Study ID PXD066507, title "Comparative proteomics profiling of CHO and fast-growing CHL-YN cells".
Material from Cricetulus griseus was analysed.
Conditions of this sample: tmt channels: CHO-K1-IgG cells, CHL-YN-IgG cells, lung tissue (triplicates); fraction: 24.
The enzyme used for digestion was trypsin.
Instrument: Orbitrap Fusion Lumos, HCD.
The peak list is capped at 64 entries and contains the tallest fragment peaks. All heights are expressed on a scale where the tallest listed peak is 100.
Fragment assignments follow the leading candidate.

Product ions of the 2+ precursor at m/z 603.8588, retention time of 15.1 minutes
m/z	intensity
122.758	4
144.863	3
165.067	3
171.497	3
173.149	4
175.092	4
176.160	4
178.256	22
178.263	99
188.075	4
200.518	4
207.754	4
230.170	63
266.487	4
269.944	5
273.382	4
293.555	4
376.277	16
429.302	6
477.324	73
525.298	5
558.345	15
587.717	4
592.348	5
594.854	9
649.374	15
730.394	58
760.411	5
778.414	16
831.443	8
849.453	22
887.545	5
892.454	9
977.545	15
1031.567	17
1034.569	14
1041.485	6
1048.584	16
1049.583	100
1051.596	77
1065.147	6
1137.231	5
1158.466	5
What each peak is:
376.277,y1 +K[TMT6plex]
477.324,y2 +T
592.348,y3 +D
649.374,y4 +G
778.414,y5 +E
849.453,y6 +A
429.302,b2 +K[TMT6plex]A
558.345,b3 +E
730.394,b5 +GD
831.443,b6 +T
760.411,y5-18
594.854,precursor-18^2+
230.170,tag ion
Interpretation: K[TMT6plex]AEGDTK[TMT6plex]
Match probability: 50%
Could also be: [TMT6plex]-KAEGDTK[TMT6plex] 45%
The doubt is over which residue is modified.